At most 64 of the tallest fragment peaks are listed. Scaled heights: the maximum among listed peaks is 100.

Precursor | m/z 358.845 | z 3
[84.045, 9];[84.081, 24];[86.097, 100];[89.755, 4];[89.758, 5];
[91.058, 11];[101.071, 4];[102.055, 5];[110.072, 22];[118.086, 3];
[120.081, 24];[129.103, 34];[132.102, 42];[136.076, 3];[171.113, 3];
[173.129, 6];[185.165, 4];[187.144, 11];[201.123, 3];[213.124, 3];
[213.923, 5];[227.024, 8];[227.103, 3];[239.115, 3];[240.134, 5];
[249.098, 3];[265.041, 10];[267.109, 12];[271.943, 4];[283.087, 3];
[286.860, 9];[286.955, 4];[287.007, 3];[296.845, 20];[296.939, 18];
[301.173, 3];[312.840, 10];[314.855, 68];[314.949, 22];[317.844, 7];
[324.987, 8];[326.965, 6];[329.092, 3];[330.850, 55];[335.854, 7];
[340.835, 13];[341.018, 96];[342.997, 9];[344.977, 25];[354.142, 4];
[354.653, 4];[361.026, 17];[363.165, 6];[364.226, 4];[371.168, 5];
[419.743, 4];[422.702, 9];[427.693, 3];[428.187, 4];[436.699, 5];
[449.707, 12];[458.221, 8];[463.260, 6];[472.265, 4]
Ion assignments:
| m/z | ion |
|---|---|
| 132.102 | y1 +L |
| 267.109 | b2 +HE |
| 354.142 | b3 +S |
| 363.165 | b6²⁺ +KEN |
| 436.699 | b7²⁺ +F |
| 249.098 | b2-H2O |
| 354.653 | b6-NH3²⁺ |
| 427.693 | b7-H2O²⁺ |
| 428.187 | b7-NH3²⁺ |
| 239.115 | a2 |
| 84.045 | imm E-H2O |
| 84.081 | imm K-NH3 |
| 86.097 | imm L/I |
| 102.055 | imm E |
| 110.072 | imm H |
| 120.081 | imm F |
Call: HESKENFAL (fairly confident, 95%)
PTMs: none; Chemical formula: C47H71N13O16; Theoretical neutral mass: 1073.5142 Da; Matched intensity: 32%; Backbone bonds with an ion: 5 of 8; Organism: Homo sapiens; Precursor neutral mass: 1073.513 Da

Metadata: Sample species: Homo sapiens. Sample conditions: strain: HAP1; material: cultured cells; extract: HLA class I immunopeptides (W6/32 immunoprecipitation). These peptides were analyzed without prior protease digestion. For these measurements the instrument was Q Exactive HF and fragmentation was done by HCD.